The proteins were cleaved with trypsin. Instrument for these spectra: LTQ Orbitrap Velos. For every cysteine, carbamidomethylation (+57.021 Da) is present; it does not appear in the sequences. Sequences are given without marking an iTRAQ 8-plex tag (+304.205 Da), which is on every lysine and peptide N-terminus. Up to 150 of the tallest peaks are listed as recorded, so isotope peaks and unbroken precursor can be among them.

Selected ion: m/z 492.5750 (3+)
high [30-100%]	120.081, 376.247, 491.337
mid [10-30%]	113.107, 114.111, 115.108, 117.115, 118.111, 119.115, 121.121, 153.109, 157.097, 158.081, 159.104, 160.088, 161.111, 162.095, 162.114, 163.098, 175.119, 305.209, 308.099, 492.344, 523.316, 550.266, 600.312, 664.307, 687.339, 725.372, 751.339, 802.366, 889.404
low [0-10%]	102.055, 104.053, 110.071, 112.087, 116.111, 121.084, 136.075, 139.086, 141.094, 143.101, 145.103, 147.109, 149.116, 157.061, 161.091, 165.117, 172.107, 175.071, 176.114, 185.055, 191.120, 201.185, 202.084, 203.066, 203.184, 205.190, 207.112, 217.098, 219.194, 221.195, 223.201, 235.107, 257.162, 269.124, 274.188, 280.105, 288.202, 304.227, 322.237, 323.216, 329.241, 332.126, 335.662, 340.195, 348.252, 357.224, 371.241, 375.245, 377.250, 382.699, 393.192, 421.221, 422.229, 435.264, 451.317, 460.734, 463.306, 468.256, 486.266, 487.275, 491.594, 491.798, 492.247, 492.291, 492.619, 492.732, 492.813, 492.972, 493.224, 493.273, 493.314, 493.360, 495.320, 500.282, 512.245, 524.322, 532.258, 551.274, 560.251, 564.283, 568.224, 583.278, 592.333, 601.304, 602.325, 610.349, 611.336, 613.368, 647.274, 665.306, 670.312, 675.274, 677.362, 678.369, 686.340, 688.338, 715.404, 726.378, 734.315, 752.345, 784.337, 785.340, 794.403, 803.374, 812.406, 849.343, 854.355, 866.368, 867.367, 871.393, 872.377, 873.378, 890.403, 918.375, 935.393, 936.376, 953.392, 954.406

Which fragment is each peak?
b1 = 376.247 | b2 = 523.316 | y1 = 175.119 | reporter = 121.121 | reporter = 117.115 | y6-CH4SO = 687.339 | reporter = 115.108 | reporter = 118.111 | b4 = 725.372 | y5-CH4SO = 600.312 | y4 = 550.266 | y6 = 751.339 | reporter = 119.115 | reporter = 113.107 | y5 = 664.307 | reporter = 114.111 | y8-CH4SO = 889.404 | y7-CH4SO = 802.366 | a2 = 495.320 | y3 = 421.221 | b1 isotope = 377.250 | y2 = 274.188 | y4-CH4SO = 486.266 | reporter = 116.111 | y7 = 866.368 | y8 = 953.392 | a1 = 348.252 | y3-CH4SO = 357.224 | b3-H2O = 592.333 | b3 = 610.349 | y6-CH4SO isotope = 688.338 | y6 isotope = 752.345 | y8-NH3 = 936.376 | b5 = 812.406 | b2 isotope = 524.322 | y7-CH4SO isotope = 803.374 | y8-CH4SO isotope = 890.403 | y4-H2O = 532.258 | y7-NH3 = 849.343 | y6-NH3 = 734.315 | y8-H2O = 935.393 | b5-H2O = 794.403 | b4 isotope = 726.378 | y5 isotope = 665.306 | y5-NH3 = 647.274 | imm. E = 102.055 | y4 isotope = 551.274 | y7 isotope = 867.367 | imm. M = 104.053 | imm. R-NH3 = 112.087 | y2-NH3 = 257.162

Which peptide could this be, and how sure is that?
AFSDSNEM(ox)VR (0.99)

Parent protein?
Importin N-terminal domain-containing protein (PHATRDRAFT_29967, B7G8T5), residues 426 to 435.